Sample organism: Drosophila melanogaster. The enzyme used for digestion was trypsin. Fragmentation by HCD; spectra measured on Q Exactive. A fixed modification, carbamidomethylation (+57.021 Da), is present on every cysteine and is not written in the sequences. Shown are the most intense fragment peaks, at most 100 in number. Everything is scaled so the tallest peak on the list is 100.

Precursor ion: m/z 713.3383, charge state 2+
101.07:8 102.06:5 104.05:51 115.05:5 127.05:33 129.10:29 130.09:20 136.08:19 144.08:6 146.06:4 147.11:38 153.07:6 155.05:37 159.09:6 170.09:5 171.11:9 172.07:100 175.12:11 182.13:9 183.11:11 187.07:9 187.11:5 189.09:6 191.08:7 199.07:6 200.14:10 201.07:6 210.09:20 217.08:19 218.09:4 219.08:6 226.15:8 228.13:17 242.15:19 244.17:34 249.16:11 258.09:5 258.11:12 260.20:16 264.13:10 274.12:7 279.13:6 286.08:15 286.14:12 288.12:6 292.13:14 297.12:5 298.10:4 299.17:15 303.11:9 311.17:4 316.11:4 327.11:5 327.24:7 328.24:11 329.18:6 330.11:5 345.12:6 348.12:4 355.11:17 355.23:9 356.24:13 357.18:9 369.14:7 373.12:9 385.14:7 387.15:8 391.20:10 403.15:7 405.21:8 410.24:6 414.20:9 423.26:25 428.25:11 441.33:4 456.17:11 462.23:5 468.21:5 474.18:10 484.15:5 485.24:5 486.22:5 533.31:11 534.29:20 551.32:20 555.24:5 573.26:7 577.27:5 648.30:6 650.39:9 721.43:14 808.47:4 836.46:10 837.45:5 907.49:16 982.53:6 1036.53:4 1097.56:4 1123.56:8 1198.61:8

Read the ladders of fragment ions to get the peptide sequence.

For precursor m/z 713.3383 and charge 2+: neutral mass 1424.662 Da.

The y ions, taken from the C-terminus, build up from water plus a proton (19.018):
y1 147.11: +128.09 = K
y2 260.20: +113.09 = L/I
y3 423.26: +163.06 = Y
y4 551.32: +128.06 = Q
y5 650.39: +99.07 = V
y6 721.43: +71.04 = A
y7 836.46: +115.03 = D
y8 907.49: +71.03 = A
y9 1036.53: +129.04 = E
y10 1123.56: +87.03 = S
Interval from the last y ion to the full peptide (MH+): 302.11 = residues not identified by this step

b series, read from the N-terminus, beginning at a proton (1.007):
b2 172.07: +171.06 = tentatively G + N, order unknown
b3 303.11: +131.04 = M

These singly charged ions give only part of the sequence: <171.06>MSEADAVQYLK. Leu and Ile weigh the same, so both are written L.

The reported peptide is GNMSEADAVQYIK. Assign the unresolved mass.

171.06: GN, 171.064 by calculation
Total: 1424.661 Da calculated, 1424.662 Da from the precursor.

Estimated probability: 0.99
Peak identities:
147.11 y_1
260.20 y_2
423.26 y_3
551.32 y_4
650.39 y_5
721.43 y_6
836.46 y_7
907.49 y_8
1036.53 y_9
1123.56 y_10
172.07 b_2
303.11 b_3
129.10 y_1-H2O
130.09 y_1-NH3
533.31 y_4-H2O
534.29 y_4-NH3
155.05 b_2-NH3
286.08 b_3-NH3
373.12 b_4-NH3
144.08 a_2
258.11 internal ADA
286.14 internal DAV
288.12 internal SEA
298.10 internal EAD-H2O
299.17 internal AVQ
316.11 internal EAD
330.11 internal MSE-H2O
348.12 internal MSE
357.18 internal ADAV
387.15 internal EADA
391.20 internal VQY
403.15 internal SEAD
405.21 internal QYI
414.20 internal DAVQ
462.23 internal AVQY
101.07 Imm-Q
102.06 Imm-E
104.05 Imm-M
136.08 Imm-Y